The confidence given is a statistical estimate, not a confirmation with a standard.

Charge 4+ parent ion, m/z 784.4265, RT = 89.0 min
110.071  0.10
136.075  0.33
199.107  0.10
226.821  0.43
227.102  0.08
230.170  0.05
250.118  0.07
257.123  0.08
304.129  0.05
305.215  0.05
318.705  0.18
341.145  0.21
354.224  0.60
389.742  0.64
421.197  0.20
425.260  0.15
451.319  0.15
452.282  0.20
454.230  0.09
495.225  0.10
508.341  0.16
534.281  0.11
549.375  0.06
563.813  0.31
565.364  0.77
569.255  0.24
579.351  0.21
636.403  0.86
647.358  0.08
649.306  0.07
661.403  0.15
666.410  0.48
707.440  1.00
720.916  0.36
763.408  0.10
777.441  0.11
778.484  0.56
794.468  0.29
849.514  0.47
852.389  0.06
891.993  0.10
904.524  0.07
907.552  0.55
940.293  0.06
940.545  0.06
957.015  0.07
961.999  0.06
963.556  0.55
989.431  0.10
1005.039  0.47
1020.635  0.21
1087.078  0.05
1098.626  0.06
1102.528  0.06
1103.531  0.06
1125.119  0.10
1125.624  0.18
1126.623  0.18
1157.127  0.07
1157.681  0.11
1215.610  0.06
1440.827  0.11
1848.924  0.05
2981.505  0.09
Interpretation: [+304.2071]-FIAAAANYPENIDPWHILQTGGK[+304.2071]
Estimated probability: 99%
Next best: none
Mods: a TMTpro tag on the N-terminus and a TMTpro tag on K23 | Molecular formula: C133[13C]14H222N32[15N]4O39 | Calculated mass: 3133.6846 Da | Mass error: -2.5 ppm | Bonds covered: 17 of 22
Matched peaks: {"imm H": 110.071, "imm Y": 136.075, "internal PE-CO": 199.107, "internal PE": 227.102, "internal AAN": 257.123, "intact tag": 305.215, "internal PEN": 341.145, "internal PWH": 421.197, "y(1)": 451.319, "b(1)": 452.282, "internal PENI": 454.230, "y(2)": 508.341, "internal PWHI": 534.281, "b(2)": 565.364, "internal PENID": 569.255, "y(8) 2+": 579.351, "b(3)": 636.403, "y(4)": 666.410, "b(4)": 707.440, "y(10) 2+": 720.916, "y(5)-NH3": 777.441, "b(5)": 778.484, "y(5)": 794.468, "b(6)": 849.514, "y(13) 2+": 891.993, "y(6)": 907.552, "b(7)": 963.556, "y(15) 2+": 1005.039, "y(7)": 1020.635, "a(8)": 1098.626, "b(8)": 1126.623, "y(10)": 1440.827}

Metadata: The proteins underwent trypsin digestion. Recorded on Orbitrap Fusion Lumos.